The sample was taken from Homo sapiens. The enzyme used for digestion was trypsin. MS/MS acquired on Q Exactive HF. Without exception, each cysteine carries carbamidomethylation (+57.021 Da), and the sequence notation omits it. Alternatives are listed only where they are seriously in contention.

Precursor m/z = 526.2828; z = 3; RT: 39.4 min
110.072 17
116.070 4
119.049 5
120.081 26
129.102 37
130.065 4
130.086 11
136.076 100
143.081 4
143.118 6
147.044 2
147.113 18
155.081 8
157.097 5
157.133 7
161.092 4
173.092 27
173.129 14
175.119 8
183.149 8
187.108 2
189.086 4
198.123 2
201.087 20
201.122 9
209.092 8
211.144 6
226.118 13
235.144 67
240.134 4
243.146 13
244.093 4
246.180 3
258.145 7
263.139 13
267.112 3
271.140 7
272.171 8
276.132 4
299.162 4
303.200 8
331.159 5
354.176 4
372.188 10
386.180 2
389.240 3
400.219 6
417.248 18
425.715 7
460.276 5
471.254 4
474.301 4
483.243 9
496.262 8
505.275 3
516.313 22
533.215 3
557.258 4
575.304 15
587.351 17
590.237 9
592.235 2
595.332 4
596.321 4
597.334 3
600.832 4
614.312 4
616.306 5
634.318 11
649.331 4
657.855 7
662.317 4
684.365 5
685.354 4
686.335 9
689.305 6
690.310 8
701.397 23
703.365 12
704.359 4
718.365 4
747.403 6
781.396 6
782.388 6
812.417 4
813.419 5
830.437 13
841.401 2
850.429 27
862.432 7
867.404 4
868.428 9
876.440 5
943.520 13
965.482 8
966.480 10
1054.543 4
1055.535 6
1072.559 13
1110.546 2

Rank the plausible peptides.
YVNKEIQ[Deamidated]NAVNGVK [0.98]

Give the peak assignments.
y1-H2O (129.102); y1-NH3 (130.086); immonium Y (136.076); y1 (147.113); GV internal (157.097); a2 (235.144); KE-H2O internal (240.134); NK internal (243.146); Q[Deamidated]N internal (244.093); y2 (246.180); KE internal (258.145); b2 (263.139); VNG internal (271.140); y3 (303.200); NKE-H2O internal (354.176); NKE internal (372.188); y4-NH3 (400.219); y4 (417.248); VNKE internal (471.254); b4 (505.275); y5 (516.313); y6 (587.351); y11++ (600.832); b5-H2O (616.306); b5 (634.318); y12++ (657.855); y7-NH3 (684.365); y7 (701.397); b6 (747.403); y8 (830.437); b7 (876.440); y9 (943.520); y10-H2O (1054.543); y10-NH3 (1055.535); y10 (1072.559)

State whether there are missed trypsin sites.
Yes, 1; the enzyme did not cut after K4.

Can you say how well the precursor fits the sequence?
A theoretical m/z of 526.2825 puts the error at +0.6 ppm.

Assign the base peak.
The peak at m/z 136.076 belongs to immonium Y, i.e. the immonium ion of tyrosine.

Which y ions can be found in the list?
y1, y2, y3, y4, y5, y6, y7, y8, y9, y10, y11 and y12.